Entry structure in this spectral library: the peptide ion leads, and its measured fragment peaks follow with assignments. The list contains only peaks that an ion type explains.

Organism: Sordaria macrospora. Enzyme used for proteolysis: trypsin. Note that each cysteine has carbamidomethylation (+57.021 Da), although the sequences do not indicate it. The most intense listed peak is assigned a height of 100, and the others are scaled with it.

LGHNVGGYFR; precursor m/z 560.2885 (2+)
86.097:6 <immonium L/I>
110.071:57 <immonium H>
112.087:1 <immonium R-NH3>
120.080:3 <immonium F>
136.075:1 <immonium Y>
158.092:1 <y1-NH3>
167.093:4 <internal GH-CO>
175.118:10 <y1>
186.124:1 <internal NV-CO>
195.088:15 <internal GH>
214.118:1 <internal NV>
224.115:1 <internal HN-CO>
252.109:16 <internal HN>
280.176:1 <a3>
290.161:11 <b3-H2O>
305.160:4 <y2-NH3>
308.171:28 <b3>
309.129:6 <internal GHN>
322.187:3 <y2>
351.175:3 <internal HNV>
394.220:5 <a4>
405.187:3 <b4-NH3>
408.197:3 <internal GHNV>
422.214:15 <b4>
466.720:5 <y8-NH3(2+)>
475.235:31 <y8(2+)>
485.248:1 <y3>
493.288:5 <a5>
495.229:2 <y9-NH3(2+)>
503.745:10 <y9(2+)>
504.255:2 <b5-NH3>
521.284:7 <b5>
542.272:7 <y4>
551.283:6 <parent-H2O(2+)>
551.772:4 <parent-NH3(2+)>
582.267:2 <y5-NH3>
599.293:74 <y5>
681.339:1 <y6-NH3>
698.361:53 <y6>
795.382:9 <y7-NH3>
798.388:2 <b8>
812.404:100 <y7>
1006.476:3 <y9>
Confidence: firm, 99%